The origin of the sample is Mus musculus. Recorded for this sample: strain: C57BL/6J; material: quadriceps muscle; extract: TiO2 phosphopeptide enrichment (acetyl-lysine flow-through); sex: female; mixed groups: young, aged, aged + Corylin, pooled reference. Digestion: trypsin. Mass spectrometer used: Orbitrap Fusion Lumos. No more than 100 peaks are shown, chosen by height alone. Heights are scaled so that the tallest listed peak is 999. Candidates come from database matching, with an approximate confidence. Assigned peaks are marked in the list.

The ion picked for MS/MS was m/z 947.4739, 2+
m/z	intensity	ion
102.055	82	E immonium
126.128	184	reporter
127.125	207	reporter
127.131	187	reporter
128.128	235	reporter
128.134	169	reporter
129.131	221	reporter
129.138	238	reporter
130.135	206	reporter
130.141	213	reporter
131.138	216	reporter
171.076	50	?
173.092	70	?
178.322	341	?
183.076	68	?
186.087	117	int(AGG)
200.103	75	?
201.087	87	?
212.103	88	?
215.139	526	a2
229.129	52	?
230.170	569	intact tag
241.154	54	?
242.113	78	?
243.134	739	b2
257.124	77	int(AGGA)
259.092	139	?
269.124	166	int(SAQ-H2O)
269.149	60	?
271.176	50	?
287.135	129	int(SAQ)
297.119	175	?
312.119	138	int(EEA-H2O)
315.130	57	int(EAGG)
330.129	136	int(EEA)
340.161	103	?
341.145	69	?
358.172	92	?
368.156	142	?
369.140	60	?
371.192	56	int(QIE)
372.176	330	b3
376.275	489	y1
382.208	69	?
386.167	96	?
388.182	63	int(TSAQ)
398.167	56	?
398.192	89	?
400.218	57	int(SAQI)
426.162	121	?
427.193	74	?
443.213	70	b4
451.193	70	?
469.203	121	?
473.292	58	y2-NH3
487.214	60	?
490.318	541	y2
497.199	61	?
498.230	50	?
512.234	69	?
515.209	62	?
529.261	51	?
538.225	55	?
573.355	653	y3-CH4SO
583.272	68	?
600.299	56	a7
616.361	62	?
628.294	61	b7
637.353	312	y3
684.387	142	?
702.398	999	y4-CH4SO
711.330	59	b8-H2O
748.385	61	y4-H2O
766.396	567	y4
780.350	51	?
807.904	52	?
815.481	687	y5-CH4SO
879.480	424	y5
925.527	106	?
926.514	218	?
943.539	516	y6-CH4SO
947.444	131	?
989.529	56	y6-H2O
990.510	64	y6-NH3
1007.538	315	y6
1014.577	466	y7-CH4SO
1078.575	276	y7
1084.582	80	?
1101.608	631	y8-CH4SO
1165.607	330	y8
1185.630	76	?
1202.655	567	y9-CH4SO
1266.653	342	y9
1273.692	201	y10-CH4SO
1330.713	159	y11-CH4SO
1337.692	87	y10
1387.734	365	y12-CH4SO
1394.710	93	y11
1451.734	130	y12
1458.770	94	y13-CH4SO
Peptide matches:
1) LEEAGGATSAQIEM(+15.99)NK(+229.16)	secure, 99%
Monoisotopic mass: 1892.9352 Da
Error: -1.1 ppm
Precursor neutral mass: 1892.933 Da
Stretches of unproven order: L1-E2